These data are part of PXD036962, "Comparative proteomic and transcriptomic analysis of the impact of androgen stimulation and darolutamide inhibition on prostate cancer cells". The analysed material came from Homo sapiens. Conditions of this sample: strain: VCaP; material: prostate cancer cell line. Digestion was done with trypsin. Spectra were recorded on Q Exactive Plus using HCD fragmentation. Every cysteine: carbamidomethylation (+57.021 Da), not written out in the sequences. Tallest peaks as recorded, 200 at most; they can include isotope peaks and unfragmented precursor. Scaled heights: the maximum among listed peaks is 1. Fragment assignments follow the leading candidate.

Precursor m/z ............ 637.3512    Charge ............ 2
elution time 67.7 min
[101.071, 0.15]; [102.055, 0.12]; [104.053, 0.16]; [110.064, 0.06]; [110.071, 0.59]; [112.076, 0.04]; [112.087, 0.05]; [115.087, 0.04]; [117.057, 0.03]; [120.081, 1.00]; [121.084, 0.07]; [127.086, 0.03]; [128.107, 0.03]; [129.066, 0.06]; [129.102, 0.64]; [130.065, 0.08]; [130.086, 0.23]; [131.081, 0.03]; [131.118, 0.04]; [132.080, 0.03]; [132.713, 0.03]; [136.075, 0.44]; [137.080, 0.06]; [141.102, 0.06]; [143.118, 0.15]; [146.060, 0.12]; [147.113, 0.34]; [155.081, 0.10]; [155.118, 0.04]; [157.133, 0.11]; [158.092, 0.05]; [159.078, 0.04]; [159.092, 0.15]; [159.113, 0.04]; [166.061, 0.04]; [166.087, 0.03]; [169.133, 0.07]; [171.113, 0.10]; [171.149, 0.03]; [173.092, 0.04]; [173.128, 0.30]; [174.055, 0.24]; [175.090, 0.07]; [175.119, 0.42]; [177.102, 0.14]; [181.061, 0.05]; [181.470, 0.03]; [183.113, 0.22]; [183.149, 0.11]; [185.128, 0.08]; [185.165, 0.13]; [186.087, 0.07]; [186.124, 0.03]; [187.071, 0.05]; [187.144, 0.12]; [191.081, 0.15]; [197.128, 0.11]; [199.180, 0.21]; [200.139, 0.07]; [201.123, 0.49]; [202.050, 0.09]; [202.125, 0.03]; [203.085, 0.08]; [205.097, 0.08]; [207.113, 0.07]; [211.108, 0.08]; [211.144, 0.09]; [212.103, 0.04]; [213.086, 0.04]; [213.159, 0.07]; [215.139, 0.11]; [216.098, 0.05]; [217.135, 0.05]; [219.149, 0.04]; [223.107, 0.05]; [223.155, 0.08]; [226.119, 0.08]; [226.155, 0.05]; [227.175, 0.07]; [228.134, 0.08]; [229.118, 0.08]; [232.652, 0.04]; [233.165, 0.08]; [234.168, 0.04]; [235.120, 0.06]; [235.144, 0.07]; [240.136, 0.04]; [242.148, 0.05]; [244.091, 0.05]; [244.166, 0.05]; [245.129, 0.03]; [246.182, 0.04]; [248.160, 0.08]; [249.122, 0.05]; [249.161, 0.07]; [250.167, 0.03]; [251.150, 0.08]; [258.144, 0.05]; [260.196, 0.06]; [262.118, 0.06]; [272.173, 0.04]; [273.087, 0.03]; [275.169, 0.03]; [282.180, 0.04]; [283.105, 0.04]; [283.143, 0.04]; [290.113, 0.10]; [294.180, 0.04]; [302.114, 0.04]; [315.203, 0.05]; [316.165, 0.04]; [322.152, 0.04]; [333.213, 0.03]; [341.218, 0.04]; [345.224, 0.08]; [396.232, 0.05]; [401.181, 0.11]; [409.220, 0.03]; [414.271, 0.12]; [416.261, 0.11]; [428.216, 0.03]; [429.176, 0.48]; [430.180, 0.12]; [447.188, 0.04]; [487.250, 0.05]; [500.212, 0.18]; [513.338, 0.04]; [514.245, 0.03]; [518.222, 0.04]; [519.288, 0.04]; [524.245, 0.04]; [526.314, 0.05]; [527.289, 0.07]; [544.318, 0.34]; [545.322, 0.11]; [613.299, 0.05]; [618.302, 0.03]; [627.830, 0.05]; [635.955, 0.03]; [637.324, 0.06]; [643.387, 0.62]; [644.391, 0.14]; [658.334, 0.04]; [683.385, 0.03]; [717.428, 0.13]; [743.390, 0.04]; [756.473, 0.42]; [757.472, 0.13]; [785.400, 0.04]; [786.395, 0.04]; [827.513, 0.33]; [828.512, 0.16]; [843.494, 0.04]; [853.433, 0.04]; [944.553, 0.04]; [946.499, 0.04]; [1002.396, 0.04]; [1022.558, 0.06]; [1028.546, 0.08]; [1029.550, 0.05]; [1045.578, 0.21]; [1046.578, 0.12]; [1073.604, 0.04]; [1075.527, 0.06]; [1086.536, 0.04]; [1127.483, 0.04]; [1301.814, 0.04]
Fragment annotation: 175.12 [y1 +R], 345.22 [y3 +GI], 416.26 [y4 +A], 544.32 [y5 +Q], 643.39 [y6 +V], 756.47 [y7 +L], 827.51 [y8 +A], 1045.58 [y9 +W(diox)], 229.12 [b2 +EV], 447.19 [b3 +W(diox)], 518.22 [b4 +A], 158.09 [y1-NH3], 527.29 [y5-NH3], 1028.55 [y9-NH3], 211.11 [b2-H2O], 429.18 [b3-H2O], 500.21 [b4-H2O], 613.30 [b5-H2O], 102.06 [a1], 201.12 [a2], 242.15 [int AGI], 341.22 [int LVQ], 101.07 [immonium Q], 112.09 [immonium R-NH3], 159.09 [immonium W], 202.13 [a2 M+1], 430.18 [b3-H2O M+1], 545.32 [y5 M+1], 644.39 [y6 M+1], 757.47 [y7 M+1], 828.51 [y8 M+1], 1029.55 [y9-NH3 M+1], 1046.58 [y9 M+1]
Sequences that fit:
1. EVW(diox)ALVQAGIR: good, 90%
Chemical formula: C57H92N16O17
Precursor error: +4.1 ppm
Share of listed intensity explained: 33%
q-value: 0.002
Protein's organism: Homo sapiens
Measured neutral mass: 1272.688 Da